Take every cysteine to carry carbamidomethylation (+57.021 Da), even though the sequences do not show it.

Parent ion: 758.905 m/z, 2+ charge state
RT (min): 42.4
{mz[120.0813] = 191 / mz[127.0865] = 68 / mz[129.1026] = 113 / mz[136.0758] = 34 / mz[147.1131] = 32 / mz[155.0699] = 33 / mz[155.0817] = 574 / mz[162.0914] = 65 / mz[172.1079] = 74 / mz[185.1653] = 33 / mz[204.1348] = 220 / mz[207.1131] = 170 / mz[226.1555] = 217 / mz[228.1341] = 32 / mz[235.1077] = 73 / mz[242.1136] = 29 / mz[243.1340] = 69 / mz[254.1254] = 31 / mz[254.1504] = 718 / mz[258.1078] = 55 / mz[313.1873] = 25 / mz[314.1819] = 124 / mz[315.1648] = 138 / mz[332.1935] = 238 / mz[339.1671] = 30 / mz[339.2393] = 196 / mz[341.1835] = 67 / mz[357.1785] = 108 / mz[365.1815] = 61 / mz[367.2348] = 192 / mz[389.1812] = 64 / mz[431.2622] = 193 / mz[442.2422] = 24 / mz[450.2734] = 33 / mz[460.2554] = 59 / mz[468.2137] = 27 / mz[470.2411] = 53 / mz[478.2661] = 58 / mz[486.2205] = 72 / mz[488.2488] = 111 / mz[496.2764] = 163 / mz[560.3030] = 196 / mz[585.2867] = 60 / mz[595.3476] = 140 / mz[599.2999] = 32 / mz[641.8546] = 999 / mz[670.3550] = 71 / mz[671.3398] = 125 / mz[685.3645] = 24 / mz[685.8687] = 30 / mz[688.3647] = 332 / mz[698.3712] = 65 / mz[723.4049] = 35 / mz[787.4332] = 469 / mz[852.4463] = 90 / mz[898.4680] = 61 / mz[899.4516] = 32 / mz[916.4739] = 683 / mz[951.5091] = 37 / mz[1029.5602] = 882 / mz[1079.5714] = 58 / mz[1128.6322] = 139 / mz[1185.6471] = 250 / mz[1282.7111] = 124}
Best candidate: FSPGVIEVQEVQGK, probability 99%
Modifications: none
Molecular formula: C68H109N17O22
Monoisotopic mass: 1515.7933 Da
Cleavages seen: 13 of 13
Protein match: DNA-directed RNA polymerases I and III subunit RPAC1 (POLR1C, O15160)
Position in protein: 257-270
Measured neutral mass: 1515.795 Da
Stretches of unproven order: none
Peak assignments:
* 120.0813 = immonium F
* 127.0865 = internal PG-CO
* 129.1026 = y(1)-H2O
* 147.1131 = y(1)
* 155.0817 = internal PG
* 204.1348 = y(2)
* 207.1131 = a(2)
* 228.1341 = internal VQ
* 235.1077 = b(2)
* 242.1136 = internal SPG
* 243.1340 = internal IE
* 254.1504 = internal PGV
* 258.1078 = internal QE
* 314.1819 = y(3)-H2O
* 315.1648 = y(3)-NH3
* 332.1935 = y(3)
* 339.1671 = internal EVQ-H2O
* 341.1835 = internal SPGV
* 357.1785 = internal EVQ
* 367.2348 = internal PGVI
* 389.1812 = b(4)
* 431.2622 = y(4)
* 460.2554 = a(5)
* 470.2411 = b(5)-H2O
* 486.2205 = internal EVQE
* 488.2488 = b(5)
* 496.2764 = internal PGVIE
* 560.3030 = y(5)
* 595.3476 = internal PGVIEV
* 641.8546 = y(12)++
* 670.3550 = y(6)-H2O
* 671.3398 = y(6)-NH3
* 685.3645 = y(13)++
* 685.8687 = y(13)++ iso1
* 688.3647 = y(6)
* 787.4332 = y(7)
* 898.4680 = y(8)-H2O
* 899.4516 = y(8)-NH3
* 916.4739 = y(8)
* 1029.5602 = y(9)
* 1128.6322 = y(10)
* 1185.6471 = y(11)
* 1282.7111 = y(12)

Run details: Taxon: Homo sapiens. Ions fragmented via HCD.